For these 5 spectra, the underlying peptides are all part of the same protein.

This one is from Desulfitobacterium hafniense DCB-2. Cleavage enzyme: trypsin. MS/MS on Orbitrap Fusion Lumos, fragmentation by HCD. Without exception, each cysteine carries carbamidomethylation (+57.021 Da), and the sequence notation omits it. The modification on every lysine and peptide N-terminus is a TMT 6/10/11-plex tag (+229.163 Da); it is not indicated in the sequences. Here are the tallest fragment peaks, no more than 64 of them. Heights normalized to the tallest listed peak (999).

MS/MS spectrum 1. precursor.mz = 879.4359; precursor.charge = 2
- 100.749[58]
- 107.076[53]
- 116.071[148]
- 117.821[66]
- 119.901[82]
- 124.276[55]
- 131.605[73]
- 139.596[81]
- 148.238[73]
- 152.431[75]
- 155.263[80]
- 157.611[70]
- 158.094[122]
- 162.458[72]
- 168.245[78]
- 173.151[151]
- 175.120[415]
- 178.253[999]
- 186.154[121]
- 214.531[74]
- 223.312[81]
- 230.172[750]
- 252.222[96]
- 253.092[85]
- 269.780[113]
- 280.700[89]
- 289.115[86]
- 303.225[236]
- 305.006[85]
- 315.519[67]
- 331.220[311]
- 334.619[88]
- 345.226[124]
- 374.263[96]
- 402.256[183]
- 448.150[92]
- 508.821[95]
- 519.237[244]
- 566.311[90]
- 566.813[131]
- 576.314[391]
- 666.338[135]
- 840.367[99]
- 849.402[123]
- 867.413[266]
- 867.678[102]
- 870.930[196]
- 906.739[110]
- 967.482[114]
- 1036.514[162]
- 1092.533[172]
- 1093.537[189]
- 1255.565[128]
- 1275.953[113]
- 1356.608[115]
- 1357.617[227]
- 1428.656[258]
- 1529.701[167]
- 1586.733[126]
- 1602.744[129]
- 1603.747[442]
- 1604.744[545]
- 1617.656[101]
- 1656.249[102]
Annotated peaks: 175.120 [y1]; 345.226 [y3]; 576.314 [y6]; 1092.533 [y12]; 1255.565 [y13]; 331.220 [b1]; 402.256 [b2]; 666.338 [b4]; 867.413 [b7]; 158.094 [y1-NH3]; 849.402 [b7-H2O]; 303.225 [a1]; 374.263 [a2]; 870.930 [precursor-NH3^2]; 289.115 [int(SSGG)]; 230.172 [intact tag]; 1093.537 [y12 iso1]
Best candidate: TATM[Dioxidation]GGSVSESSGGLR
Estimated confidence: good

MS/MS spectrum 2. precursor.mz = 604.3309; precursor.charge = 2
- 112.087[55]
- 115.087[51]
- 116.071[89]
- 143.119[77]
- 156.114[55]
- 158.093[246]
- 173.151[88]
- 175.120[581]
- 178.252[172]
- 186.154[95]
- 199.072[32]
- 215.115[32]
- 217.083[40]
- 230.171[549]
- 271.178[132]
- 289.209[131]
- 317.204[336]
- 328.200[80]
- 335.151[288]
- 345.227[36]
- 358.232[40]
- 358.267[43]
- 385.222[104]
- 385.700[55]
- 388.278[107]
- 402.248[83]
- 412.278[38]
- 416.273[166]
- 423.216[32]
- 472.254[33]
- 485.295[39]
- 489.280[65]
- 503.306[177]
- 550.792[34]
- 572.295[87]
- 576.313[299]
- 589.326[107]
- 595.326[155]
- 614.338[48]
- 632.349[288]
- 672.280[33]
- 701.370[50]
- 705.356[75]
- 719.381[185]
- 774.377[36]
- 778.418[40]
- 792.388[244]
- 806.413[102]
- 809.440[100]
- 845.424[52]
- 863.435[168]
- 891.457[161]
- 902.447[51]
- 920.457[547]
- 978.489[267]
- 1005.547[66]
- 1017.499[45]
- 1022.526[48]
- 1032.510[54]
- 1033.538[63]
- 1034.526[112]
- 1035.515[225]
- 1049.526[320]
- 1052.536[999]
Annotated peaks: 175.120 [y1]; 345.227 [y3]; 402.248 [y4]; 489.280 [y5]; 576.313 [y6]; 705.356 [y7]; 792.388 [y8]; 891.457 [y9]; 317.204 [b1]; 416.273 [b2]; 503.306 [b3]; 632.349 [b4]; 719.381 [b5]; 806.413 [b6]; 863.435 [b7]; 920.457 [b8]; 1033.538 [b9]; 158.093 [y1-NH3]; 271.178 [y2-NH3]; 328.200 [y3-NH3]; 385.222 [y4-NH3]; 472.254 [y5-NH3]; 774.377 [y8-H2O]; 485.295 [b3-H2O]; 614.338 [b4-H2O]; 701.370 [b5-H2O]; 845.424 [b7-H2O]; 902.447 [b8-H2O]; 289.209 [a1]; 388.278 [a2]; 778.418 [a6]; 1005.547 [a9]; 595.326 [precursor-H2O^2]; 199.072 [int(SE-H2O)]; 217.083 [int(SE)]; 112.087 [immonium R-NH3]; 230.171 [intact tag]
Best candidate: SVSESSGGLR
Estimated confidence: firm

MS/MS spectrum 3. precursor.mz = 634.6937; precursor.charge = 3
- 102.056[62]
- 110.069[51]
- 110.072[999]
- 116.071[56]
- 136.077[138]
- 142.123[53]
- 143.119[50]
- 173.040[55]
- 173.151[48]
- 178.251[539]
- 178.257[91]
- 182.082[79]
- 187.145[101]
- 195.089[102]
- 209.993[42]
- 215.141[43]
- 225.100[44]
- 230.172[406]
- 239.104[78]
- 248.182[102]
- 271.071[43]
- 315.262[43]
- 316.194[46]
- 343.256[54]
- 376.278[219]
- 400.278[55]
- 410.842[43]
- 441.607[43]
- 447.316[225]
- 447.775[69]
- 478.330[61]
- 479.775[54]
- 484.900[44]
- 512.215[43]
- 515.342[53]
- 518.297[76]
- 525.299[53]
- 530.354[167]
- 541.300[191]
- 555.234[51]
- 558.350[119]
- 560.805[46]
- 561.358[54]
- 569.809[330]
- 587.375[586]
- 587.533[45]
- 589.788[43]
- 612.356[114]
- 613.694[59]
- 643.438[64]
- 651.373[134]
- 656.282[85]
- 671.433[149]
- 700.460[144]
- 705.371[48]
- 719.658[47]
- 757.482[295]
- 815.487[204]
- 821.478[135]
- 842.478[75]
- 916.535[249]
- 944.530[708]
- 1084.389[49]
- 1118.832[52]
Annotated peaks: 376.278 [y1]; 447.316 [y2]; 651.373 [y4]; 821.478 [y6]; 479.775 [y7^2]; 343.256 [b1]; 400.278 [b2]; 558.350 [b4]; 671.433 [b5]; 815.487 [b7]; 944.530 [b8]; 541.300 [b9^2]; 569.809 [b10^2]; 587.375 [y4-CH4SO]; 700.460 [y5-CH4SO]; 757.482 [y6-CH4SO]; 447.775 [y7-CH4SO^2]; 560.805 [b10-H2O^2]; 315.262 [a1]; 530.354 [a4]; 643.438 [a5]; 916.535 [a8]; 187.145 [int(TL-CO)]; 195.089 [int(HG)]; 215.141 [int(TL)]; 102.056 [immonium E]; 110.072 [immonium H]; 230.172 [intact tag]
Best candidate: LGGTLSGEHGIGM[Oxidation]AK
Estimated confidence: firm

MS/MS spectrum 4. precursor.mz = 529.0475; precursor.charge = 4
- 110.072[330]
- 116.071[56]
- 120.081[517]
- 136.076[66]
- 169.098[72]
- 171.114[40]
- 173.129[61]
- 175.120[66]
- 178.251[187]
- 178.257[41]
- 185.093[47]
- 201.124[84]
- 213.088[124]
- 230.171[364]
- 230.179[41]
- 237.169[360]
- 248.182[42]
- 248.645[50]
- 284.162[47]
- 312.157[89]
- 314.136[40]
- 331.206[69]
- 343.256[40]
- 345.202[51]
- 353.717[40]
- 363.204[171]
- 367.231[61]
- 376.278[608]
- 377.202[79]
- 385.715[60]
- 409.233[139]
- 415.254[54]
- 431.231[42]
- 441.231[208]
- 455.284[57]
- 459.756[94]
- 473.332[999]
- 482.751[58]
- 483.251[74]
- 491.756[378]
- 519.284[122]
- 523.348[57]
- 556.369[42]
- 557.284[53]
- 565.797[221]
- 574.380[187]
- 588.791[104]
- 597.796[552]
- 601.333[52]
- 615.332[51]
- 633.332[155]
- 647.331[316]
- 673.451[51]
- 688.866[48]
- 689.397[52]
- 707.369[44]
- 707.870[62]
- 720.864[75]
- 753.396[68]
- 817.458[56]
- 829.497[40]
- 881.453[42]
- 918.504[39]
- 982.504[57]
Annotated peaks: 376.278 [y1]; 473.332 [y2]; 237.169 [y2^2]; 574.380 [y3]; 673.451 [y4]; 519.284 [b3]; 753.396 [b5]; 377.202 [b5^2]; 881.453 [b6]; 441.231 [b6^2]; 982.504 [b7]; 491.756 [b7^2]; 597.796 [b9^2]; 647.331 [b10^2]; 720.864 [b11^2]; 556.369 [y3-H2O]; 455.284 [b3-CH4SO]; 689.397 [b5-CH4SO]; 817.458 [b6-CH4SO]; 918.504 [b7-CH4SO]; 482.751 [b7-H2O^2]; 588.791 [b9-H2O^2]; 173.129 [int(VT-CO)]; 185.093 [int(PD-CO)]; 201.124 [int(VT)]; 213.088 [int(PD)]; 312.157 [int(PDV)]; 314.136 [int(TPD)]; 110.072 [immonium H]; 120.081 [immonium F]; 230.171 [intact tag]
Best candidate: AAM[Oxidation]PHQTPDVFVTPK
Estimated confidence: firm

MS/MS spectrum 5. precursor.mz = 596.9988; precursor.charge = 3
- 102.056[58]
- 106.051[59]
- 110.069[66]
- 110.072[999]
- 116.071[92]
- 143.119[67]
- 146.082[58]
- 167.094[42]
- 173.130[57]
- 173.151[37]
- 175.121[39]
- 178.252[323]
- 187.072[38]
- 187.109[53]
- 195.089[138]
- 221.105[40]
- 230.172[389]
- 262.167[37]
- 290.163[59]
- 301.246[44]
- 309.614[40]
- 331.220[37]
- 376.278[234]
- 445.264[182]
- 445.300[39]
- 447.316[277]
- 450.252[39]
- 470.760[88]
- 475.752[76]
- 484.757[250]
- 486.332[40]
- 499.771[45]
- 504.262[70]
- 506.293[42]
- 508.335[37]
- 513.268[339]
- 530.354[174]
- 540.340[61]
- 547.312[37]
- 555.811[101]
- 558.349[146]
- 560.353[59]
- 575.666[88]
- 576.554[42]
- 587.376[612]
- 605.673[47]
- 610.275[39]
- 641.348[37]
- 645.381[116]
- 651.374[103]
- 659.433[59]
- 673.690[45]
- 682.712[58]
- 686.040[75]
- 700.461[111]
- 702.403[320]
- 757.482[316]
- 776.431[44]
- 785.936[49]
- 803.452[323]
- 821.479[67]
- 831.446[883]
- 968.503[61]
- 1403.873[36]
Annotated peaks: 376.278 [y1]; 447.316 [y2]; 651.374 [y4]; 821.479 [y6]; 445.264 [b3]; 558.349 [b4]; 645.381 [b5]; 702.403 [b6]; 831.446 [b7]; 968.503 [b8]; 484.757 [b8^2]; 513.268 [b9^2]; 587.376 [y4-CH4SO]; 700.461 [y5-CH4SO]; 757.482 [y6-CH4SO]; 540.340 [b4-H2O]; 475.752 [b8-H2O^2]; 504.262 [b9-H2O^2]; 530.354 [a4]; 803.452 [a7]; 575.666 [precursor-CH4SO^3]; 167.094 [int(HG-CO)]; 187.072 [int(GE)]; 195.089 [int(HG)]; 102.056 [immonium E]; 110.072 [immonium H]; 230.172 [intact tag]
Best candidate: GGTLSGEHGIGM[Oxidation]AK
Estimated confidence: firm

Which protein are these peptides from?
FAD linked oxidase domain protein (Dhaf_4518, B8FWM1).

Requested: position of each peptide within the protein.
AAMPHQTPDVFVTPK (35-49), TATMGGSVSESSGGLR (139-154), SVSESSGGLR (145-154), LGGTLSGEHGIGMAK (410-424), GGTLSGEHGIGMAK (411-424).

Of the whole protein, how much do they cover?
10% coverage, from 46 of 462 residues.